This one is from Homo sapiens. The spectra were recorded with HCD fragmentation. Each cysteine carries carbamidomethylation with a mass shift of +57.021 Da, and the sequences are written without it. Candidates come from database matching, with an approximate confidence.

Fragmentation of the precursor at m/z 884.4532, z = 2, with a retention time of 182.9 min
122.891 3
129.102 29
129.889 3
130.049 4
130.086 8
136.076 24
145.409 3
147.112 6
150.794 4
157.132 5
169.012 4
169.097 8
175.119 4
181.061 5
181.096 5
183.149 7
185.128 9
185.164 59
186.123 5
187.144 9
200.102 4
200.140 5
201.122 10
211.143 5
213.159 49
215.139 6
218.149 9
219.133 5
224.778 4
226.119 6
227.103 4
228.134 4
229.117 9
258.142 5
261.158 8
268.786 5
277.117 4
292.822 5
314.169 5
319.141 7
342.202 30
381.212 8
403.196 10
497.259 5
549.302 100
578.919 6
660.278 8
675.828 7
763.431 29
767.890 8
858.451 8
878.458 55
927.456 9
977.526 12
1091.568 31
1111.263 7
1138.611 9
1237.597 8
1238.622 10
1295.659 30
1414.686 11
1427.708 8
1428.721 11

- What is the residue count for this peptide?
  16 residues long.

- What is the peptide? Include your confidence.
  {"LVEMGFNVDTLPAYAK": "near certain, 99%"}

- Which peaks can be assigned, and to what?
  147.112 → y1
218.149 → y2
381.212 → y3
549.302 → y5
763.431 → y7
878.458 → y8
977.526 → y9
1091.568 → y10
1295.659 → y12
213.159 → b2
342.202 → b3
129.102 → y1-H2O
130.086 → y1-NH3
200.140 → y2-H2O
201.122 → y2-NH3
185.164 → a2
169.097 → internal PA
183.149 → internal LP-CO
187.144 → internal TL-CO
211.143 → internal LP
215.139 → internal TL
229.117 → internal VE
319.141 → internal GFN
403.196 → internal PAYA
136.076 → imm Y

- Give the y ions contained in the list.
  y1, y2, y3, y5, y7, y8, y9, y10 and y12.

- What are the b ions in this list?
  b2 and b3.

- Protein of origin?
  Transcription initiation factor TFIID subunit 8 (TAF8, Q7Z7C8), residues 97 to 112.

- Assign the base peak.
  Identity of m/z 549.302: y5 - the last 5 residues (PAYAK), charge 1+.